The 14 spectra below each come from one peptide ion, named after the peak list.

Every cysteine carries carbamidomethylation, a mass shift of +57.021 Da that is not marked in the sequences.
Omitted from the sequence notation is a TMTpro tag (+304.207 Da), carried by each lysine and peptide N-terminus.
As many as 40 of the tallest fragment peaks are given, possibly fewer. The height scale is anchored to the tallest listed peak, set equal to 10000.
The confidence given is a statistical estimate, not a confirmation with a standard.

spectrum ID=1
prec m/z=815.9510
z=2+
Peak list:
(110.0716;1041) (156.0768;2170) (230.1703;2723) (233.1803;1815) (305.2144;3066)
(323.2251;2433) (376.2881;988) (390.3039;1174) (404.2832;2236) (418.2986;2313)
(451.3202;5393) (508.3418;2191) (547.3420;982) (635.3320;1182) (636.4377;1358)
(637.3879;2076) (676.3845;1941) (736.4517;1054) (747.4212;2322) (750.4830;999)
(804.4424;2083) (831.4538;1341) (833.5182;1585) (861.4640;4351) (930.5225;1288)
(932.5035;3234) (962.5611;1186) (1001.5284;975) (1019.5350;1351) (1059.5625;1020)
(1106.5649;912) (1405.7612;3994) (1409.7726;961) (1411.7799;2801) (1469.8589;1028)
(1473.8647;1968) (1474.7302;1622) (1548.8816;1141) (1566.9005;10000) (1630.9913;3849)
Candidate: SNEM(ox)LVEGK (very likely, 90%)
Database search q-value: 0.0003 | Source protein: A-kinase anchor protein 12 isoform X1 (AKAP12, A0A9F3QTQ0) | Protein's organism: Python bivittatus
Peak assignments:
305.2144: tag ion
451.3202: y1
508.3418: y2
635.3320: b3
637.3879: y3
736.4517: y4
831.4538: b5-CH4SO
930.5225: b6-CH4SO
1059.5625: b7-CH4SO

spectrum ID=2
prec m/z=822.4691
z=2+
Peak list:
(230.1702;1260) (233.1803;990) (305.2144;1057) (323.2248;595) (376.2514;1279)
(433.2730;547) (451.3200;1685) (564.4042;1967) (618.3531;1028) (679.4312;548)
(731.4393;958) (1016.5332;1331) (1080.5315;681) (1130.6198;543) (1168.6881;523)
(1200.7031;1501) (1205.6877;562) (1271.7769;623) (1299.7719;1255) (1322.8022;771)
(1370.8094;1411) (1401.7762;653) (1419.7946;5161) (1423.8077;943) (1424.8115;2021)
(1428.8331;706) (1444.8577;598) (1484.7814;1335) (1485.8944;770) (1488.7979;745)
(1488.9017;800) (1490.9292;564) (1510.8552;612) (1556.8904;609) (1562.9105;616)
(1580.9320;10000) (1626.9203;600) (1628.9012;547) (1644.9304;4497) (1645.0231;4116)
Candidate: AGGQLM(ox)SDLK (near certain, 99%)
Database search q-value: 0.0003 | Source protein: Nebulin-related-anchoring protein-like (LOC103055167, A0A9F2RCD1) | Protein's organism: Python bivittatus
Peak assignments:
305.2144: tag ion
376.2514: b1
433.2730: b2
451.3200: y1
564.4042: y2
618.3531: b4
679.4312: y3
731.4393: b5
1016.5332: b8-CH4SO
1080.5315: b8

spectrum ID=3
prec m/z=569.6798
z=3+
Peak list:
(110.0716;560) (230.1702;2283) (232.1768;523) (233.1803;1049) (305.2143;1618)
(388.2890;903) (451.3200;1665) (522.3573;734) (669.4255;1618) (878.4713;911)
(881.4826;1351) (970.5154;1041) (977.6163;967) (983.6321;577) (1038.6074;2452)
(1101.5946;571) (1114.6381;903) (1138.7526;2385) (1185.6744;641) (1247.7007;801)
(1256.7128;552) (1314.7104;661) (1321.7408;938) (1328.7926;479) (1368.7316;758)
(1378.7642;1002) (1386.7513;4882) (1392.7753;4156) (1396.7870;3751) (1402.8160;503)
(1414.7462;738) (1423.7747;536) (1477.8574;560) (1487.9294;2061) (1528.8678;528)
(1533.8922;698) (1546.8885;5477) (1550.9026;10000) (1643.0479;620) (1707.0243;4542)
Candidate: KGEDFAK (very likely, 90%)
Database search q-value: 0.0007 | Source protein: Malate dehydrogenase (MDH2, A0A9F2WB68) | Protein's organism: Python bivittatus
Peak assignments:
305.2143: tag ion
451.3200: y1
522.3573: y2
669.4255: y3
970.5154: y6
1038.6074: b4
1185.6744: b5
1256.7128: b6
1707.0243: precursor

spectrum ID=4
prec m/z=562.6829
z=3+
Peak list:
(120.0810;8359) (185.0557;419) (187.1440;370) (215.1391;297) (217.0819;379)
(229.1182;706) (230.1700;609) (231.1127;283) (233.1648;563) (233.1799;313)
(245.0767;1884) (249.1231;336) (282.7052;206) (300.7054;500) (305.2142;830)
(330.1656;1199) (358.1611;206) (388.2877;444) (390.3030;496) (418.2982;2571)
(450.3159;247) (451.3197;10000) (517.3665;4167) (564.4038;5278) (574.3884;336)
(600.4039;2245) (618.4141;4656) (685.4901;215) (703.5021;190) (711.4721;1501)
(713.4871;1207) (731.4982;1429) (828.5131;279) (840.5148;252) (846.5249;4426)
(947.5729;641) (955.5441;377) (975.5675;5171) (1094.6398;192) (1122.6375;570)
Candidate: LVTLDEFLK (near certain, 99%)
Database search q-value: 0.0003 | Source protein: Nucleobindin-1 (LOC103057828, A0A9F5IHT0) | Protein's organism: Python bivittatus
Peak assignments:
120.0810: imm(F)
187.1440: internal-TL-CO
215.1391: internal-TL
217.0819: internal-DE-CO
229.1182: internal-LD
245.0767: internal-DE
282.7052: y2²⁺
305.2142: tag ion
330.1656: internal-TLD
358.1611: internal-LDE
390.3030: a1
418.2982: b1
451.3197: y1
517.3665: b2
564.4038: y2
600.4039: b3-H2O
618.4141: b3
703.5021: a4
711.4721: y3
713.4871: b4-H2O
731.4982: b4
828.5131: b5-H2O
840.5148: y4
846.5249: b5
947.5729: a6
955.5441: y5
975.5675: b6
1094.6398: a7
1122.6375: b7

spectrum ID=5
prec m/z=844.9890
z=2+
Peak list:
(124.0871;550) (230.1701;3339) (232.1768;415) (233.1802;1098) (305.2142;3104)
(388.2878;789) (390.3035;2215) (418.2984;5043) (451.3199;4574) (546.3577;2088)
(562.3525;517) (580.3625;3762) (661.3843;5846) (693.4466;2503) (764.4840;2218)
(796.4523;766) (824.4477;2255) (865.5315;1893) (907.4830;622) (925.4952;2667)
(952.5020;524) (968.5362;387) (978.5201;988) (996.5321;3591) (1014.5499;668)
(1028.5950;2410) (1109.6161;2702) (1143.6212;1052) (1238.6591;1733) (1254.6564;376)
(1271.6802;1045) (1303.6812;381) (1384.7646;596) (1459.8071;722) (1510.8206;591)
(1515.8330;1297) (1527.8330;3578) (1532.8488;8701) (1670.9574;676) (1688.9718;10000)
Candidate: LQDYTAIEK (near certain, 99%)
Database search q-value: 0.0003 | Source protein: Titin (TTN, A0A9F5I8Y1) | Protein's organism: Python bivittatus
Peak assignments:
305.2142: tag ion
390.3035: a1
418.2984: b1
451.3199: y1
546.3577: b2
562.3525: y2-H2O
580.3625: y2
661.3843: b3
693.4466: y3
764.4840: y4
796.4523: a4
824.4477: b4
865.5315: y5
907.4830: b5-H2O
925.4952: b5
968.5362: a6
978.5201: b6-H2O
996.5321: b6
1028.5950: y6
1109.6161: b7
1143.6212: y7
1238.6591: b8
1254.6564: y8-NH3
1271.6802: y8
1688.9718: precursor

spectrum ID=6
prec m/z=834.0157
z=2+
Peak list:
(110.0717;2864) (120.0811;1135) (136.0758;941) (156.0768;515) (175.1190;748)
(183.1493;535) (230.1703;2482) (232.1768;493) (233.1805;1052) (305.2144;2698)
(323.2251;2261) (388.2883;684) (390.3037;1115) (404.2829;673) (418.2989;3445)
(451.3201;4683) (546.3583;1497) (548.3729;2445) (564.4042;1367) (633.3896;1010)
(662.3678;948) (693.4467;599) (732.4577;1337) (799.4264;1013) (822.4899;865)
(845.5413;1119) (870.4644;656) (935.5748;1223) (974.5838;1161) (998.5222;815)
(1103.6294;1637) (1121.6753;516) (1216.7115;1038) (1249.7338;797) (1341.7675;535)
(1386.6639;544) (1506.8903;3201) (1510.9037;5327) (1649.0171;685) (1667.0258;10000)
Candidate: LQSVLEEIK (near certain, 99%)
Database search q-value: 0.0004 | Source protein: Nesprin-1 isoform X2 (SYNE1, A0A9F5IQ97) | Protein's organism: Python bivittatus
Peak assignments:
305.2144: tag ion
390.3037: a1
418.2989: b1
451.3201: y1
546.3583: b2
564.4042: y2
633.3896: b3
693.4467: y3
732.4577: b4
822.4899: y4
845.5413: b5
935.5748: y5
974.5838: b6
1103.6294: b7
1121.6753: y7
1216.7115: b8
1249.7338: y8
1667.0258: precursor

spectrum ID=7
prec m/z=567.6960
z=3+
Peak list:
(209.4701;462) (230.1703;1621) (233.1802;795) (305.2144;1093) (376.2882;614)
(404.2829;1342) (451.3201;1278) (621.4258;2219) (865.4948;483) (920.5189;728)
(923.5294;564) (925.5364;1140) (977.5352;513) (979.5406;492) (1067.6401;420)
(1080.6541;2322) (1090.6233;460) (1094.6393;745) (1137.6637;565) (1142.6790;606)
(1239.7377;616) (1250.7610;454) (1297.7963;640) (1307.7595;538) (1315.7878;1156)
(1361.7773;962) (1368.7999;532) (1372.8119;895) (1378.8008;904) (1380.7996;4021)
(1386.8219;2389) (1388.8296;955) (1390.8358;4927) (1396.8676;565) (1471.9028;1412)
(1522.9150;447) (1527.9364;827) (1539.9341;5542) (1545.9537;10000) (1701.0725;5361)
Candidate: VKEDGLK (near certain, 99%)
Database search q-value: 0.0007 | Source protein: A-kinase anchor protein 12 isoform X1 (AKAP12, A0A9F3QTQ0) | Protein's organism: Python bivittatus
Peak assignments:
305.2144: tag ion
376.2882: a1
404.2829: b1
451.3201: y1
621.4258: y3
865.4948: y5
1080.6541: b4
1250.7610: b6
1297.7963: y6
1701.0725: precursor

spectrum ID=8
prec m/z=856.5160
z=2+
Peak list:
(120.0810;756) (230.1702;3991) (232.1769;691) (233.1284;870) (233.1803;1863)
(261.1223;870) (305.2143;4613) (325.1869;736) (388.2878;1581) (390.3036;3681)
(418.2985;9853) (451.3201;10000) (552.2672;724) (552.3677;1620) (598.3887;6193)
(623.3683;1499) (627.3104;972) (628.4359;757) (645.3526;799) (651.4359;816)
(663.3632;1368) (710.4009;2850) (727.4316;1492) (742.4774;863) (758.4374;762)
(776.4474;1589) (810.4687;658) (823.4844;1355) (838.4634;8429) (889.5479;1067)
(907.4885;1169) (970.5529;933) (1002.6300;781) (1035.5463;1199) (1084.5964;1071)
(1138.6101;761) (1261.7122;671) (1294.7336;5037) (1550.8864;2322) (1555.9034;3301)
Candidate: LPLNFLSGDK (near certain, 99%)
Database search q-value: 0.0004 | Source protein: N-alpha-acetyltransferase 15, NatA auxiliary subunit (NAA15, A0A9F2QY55) | Protein's organism: Python bivittatus
Peak assignments:
120.0810: imm(F)
305.2143: tag ion
325.1869: internal-PLN
390.3036: a1
418.2985: b1
451.3201: y1
623.3683: y3
628.4359: b3
710.4009: y4
742.4774: b4
823.4844: y5
889.5479: b5
970.5529: y6
1002.6300: b6
1084.5964: y7
1261.7122: b9
1294.7336: y9

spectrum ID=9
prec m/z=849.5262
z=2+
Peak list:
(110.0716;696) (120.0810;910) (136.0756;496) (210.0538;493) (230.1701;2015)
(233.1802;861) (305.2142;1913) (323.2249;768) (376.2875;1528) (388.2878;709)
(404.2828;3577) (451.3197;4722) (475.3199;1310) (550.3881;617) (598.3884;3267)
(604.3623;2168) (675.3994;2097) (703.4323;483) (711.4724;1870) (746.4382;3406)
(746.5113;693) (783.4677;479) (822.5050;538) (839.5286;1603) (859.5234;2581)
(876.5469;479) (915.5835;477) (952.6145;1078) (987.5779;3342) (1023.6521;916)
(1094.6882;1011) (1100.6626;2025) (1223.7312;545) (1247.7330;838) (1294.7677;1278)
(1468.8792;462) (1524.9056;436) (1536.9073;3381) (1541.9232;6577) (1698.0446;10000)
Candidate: VAEAALQIFK (near certain, 99%)
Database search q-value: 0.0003 | Source protein: Sister chromatid cohesion protein PDS5 homolog B (PDS5B, A0A9F2Q3E2) | Protein's organism: Python bivittatus
Peak assignments:
120.0810: imm(F)
305.2142: tag ion
376.2875: a1
404.2828: b1
451.3197: y1
475.3199: b2
598.3884: y2
604.3623: b3
675.3994: b4
711.4724: y3
746.4382: b5
822.5050: y4-NH3
839.5286: y4
859.5234: b6
952.6145: y5
987.5779: b7
1023.6521: y6
1094.6882: y7
1100.6626: b8
1223.7312: y8
1247.7330: b9
1294.7677: y9
1698.0446: precursor

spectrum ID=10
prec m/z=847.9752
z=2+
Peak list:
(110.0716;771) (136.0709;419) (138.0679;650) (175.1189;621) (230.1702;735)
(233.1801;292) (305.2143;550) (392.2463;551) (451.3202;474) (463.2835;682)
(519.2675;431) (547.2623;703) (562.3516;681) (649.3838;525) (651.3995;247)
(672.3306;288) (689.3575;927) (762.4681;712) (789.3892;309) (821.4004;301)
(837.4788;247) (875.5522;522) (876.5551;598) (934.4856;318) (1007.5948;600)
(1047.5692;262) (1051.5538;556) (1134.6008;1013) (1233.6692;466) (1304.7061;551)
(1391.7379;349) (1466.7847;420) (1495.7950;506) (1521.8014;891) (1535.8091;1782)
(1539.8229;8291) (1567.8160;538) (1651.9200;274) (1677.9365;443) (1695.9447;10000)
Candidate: SAVSLLMPSGTTAR (very likely, 90%)
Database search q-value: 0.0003 | Source protein: Ubiquinone biosynthesis monooxygenase COQ6, mitochondrial (COQ6, A0A9F2R3M0) | Protein's organism: Python bivittatus
Peak assignments:
175.1189: y1
305.2143: tag ion
392.2463: b1
463.2835: b2
562.3516: b3
649.3838: b4
672.3306: y7-NH3
689.3575: y7
762.4681: b5
875.5522: b6

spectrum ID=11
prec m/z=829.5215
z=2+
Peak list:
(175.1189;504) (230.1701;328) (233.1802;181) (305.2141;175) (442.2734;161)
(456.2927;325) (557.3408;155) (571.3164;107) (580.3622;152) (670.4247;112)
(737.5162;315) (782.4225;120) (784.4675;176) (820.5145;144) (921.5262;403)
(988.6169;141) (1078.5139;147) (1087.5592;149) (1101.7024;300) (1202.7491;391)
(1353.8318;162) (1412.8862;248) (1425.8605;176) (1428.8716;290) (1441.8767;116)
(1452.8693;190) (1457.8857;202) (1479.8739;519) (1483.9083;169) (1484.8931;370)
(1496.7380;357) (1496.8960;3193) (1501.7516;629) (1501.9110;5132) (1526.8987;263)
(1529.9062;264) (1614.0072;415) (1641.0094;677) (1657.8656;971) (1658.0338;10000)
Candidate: KHNLTPLAR (very likely, 90%)
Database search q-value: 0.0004 | Source protein: 3-ketoacyl-CoA thiolase, mitochondrial (ACAA2, A0A9F2QY39) | Protein's organism: Python bivittatus
Peak assignments:
175.1189: y1
305.2141: tag ion
456.2927: y4
557.3408: y5
670.4247: y6
737.5162: b1
784.4675: y7
820.5145: precursor-H2O²⁺
921.5262: y8
988.6169: b3
1101.7024: b4
1202.7491: b5
1412.8862: b7
1658.0338: precursor

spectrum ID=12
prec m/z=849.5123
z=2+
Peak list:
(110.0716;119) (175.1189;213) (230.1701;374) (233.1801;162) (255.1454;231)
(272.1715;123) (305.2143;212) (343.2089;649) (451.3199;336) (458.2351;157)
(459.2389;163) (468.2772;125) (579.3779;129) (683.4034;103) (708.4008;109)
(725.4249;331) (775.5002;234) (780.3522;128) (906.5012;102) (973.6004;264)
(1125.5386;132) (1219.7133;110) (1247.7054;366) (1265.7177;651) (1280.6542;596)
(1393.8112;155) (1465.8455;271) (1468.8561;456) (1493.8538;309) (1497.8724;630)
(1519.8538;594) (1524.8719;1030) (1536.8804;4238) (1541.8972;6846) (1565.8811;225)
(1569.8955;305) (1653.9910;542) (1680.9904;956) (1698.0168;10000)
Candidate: YTRPTPVQK (very likely, 90%)
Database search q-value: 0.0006 | Source protein: RNA helicase (DDX3X, A0A9F2NQL7) | Protein's organism: Python bivittatus
Peak assignments:
305.2143: tag ion
451.3199: y1
468.2772: b1
579.3779: y2
708.4008: b3-NH3
725.4249: b3
775.5002: y4
906.5012: b5-NH3
973.6004: y6
1219.7133: a8
1247.7054: b8
1698.0168: precursor

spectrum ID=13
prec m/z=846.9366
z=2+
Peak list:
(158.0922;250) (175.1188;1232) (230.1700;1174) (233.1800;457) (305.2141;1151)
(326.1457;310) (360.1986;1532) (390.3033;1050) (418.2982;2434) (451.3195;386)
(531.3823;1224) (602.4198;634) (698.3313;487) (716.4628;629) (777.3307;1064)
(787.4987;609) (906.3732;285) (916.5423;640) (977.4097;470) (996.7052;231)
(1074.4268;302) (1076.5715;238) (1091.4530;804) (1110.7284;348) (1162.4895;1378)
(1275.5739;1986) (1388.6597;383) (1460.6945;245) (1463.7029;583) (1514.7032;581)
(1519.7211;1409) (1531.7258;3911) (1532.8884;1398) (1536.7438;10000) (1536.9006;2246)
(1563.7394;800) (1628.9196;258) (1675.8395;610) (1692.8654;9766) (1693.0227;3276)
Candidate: LLANAECQEGQR (near certain, 99%)
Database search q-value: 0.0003 | Source protein: Titin (TTN, A0A9F5I8Y1) | Protein's organism: Python bivittatus
Peak assignments:
158.0922: y1-NH3
175.1188: y1
305.2141: tag ion
360.1986: y3
390.3033: a1
418.2982: b1
531.3823: b2
602.4198: b3
716.4628: b4
777.3307: y6
787.4987: b5
906.3732: y7
916.5423: b6
977.4097: y8
1074.4268: y9-NH3
1076.5715: b7
1091.4530: y9
1162.4895: y10
1275.5739: y11
1692.8654: precursor

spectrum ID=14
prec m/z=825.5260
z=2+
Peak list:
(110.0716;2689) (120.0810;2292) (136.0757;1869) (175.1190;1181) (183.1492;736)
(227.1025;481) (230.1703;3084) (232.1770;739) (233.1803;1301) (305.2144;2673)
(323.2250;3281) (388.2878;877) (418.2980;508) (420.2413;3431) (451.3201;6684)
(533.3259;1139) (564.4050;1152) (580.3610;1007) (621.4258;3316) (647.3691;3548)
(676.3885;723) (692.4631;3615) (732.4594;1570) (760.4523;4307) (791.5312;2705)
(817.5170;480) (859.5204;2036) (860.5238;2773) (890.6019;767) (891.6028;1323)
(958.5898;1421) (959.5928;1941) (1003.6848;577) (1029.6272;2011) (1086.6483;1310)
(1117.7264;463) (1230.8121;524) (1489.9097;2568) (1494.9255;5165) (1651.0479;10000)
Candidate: DLNIVVAGLK (near certain, 99%)
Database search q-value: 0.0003 | Source protein: Titin (TTN, A0A9F5I8Y1) | Protein's organism: Python bivittatus
Peak assignments:
305.2144: tag ion
420.2413: b1
451.3201: y1
533.3259: b2
564.4050: y2
621.4258: y3
647.3691: b3
692.4631: y4
732.4594: a4
760.4523: b4
791.5312: y5
859.5204: b5
890.6019: y6
958.5898: b6
1003.6848: y7
1029.6272: b7
1086.6483: b8
1117.7264: y8
1230.8121: y9

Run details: Sample: Python bivittatus. Protein cleavage by trypsin. Source instrument: Q Exactive HF-X. These are deconvoluted peaks, so an ion of higher charge, the precursor included, can appear at its 1+ m/z.